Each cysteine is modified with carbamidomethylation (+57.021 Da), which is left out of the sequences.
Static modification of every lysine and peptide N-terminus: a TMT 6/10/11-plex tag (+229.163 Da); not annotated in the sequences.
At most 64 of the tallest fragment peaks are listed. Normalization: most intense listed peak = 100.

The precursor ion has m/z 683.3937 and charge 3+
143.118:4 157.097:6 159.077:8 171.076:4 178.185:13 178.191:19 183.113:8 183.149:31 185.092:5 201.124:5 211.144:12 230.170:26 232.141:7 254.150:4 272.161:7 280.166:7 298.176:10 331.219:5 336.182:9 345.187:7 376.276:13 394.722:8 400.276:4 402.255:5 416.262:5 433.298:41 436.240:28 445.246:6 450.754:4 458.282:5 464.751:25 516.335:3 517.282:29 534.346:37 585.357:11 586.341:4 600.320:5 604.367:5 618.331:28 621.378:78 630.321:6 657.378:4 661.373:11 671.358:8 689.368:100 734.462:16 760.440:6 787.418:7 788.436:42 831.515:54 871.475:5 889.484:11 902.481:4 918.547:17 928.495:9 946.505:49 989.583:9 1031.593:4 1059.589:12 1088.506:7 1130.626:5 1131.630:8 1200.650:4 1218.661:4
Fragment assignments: 376.28 y1, 433.30 y2, 534.35 y3, 621.38 y4, 734.46 y5, 831.52 y6, 416.26 y6^2, 918.55 y7, 989.58 y8, 331.22 b1, 402.26 b2, 517.28 b3, 618.33 b4, 689.37 b5, 788.44 b6, 889.48 b7, 946.51 b8, 1059.59 b9, 1130.63 b10, 516.34 y3-H2O, 600.32 b4-H2O, 671.36 b5-H2O, 871.48 b7-H2O, 928.50 b8-H2O, 661.37 a5, 760.44 a6, 1031.59 a9, 157.10 internal-SP-CO, 159.08 internal-TG, 183.11 internal-VT-H2O, 183.15 internal-PL-CO, 185.09 internal-SP, 201.12 internal-VT, 211.14 internal-PL, 254.15 internal-TAV-H2O, 272.16 internal-TAV, 280.17 internal-SPL-H2O, 298.18 internal-SPL, 230.17 whole tag
Ranking:
- TADTAVTGLASPLSTGK | 99%
Chemical formula: C83[13C]8H156N20[15N]2O30
Mass error: +1.3 ppm
Share of listed intensity explained: 78%
Precursor neutral mass: 2047.159 Da

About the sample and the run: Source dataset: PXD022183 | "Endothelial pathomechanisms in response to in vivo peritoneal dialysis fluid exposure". The specimen is from Homo sapiens. The digestion used trypsin. The mass spectrometer used was Q Exactive, with HCD as the fragmentation method.